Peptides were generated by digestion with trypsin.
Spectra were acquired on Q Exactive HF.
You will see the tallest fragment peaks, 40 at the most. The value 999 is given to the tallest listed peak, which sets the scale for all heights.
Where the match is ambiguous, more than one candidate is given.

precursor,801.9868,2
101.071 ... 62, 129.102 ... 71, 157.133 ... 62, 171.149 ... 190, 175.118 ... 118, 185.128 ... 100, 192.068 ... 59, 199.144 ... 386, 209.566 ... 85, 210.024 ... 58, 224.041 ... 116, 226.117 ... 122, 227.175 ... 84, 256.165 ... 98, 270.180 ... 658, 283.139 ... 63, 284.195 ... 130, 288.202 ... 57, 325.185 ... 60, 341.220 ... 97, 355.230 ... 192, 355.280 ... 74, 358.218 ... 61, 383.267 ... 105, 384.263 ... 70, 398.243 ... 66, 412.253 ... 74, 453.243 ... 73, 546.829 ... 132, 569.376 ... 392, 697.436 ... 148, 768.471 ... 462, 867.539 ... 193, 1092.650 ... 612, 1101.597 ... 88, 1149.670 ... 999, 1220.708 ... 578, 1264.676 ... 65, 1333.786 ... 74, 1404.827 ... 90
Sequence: VVALAGPQVAQPALLR
ID confidence: very high
Molecular formula: C73H127N21O19; Calculated mass: 1601.9617 Da; Error: -1.7 ppm; Matched intensity: 84%; Cleavages seen: 11 of 15; Neutral mass: 1601.959 Da; Stretches of unproven order: P7-Q8, P12-L14
Peak annotations: 101.071 imm(Q) | 157.133 int. AL-CO | 171.149 a2+ | 175.118 y1+ | 185.128 int. AL | 199.144 b2+ | 226.117 int. PQ | 227.175 int. LL | 256.165 int. ALA | 270.180 b3+ | 283.139 int. GPQ | 284.195 int. VAL | 288.202 y2+ | 325.185 int. PQV | 383.267 b4+ | 384.263 y3-NH3+ | 546.829 y10++ | 569.376 y5+ | 697.436 y6+ | 768.471 y7+ | 867.539 y8+ | 1092.650 y10+ | 1149.670 y11+ | 1220.708 y12+ | 1333.786 y13+ | 1404.827 y14+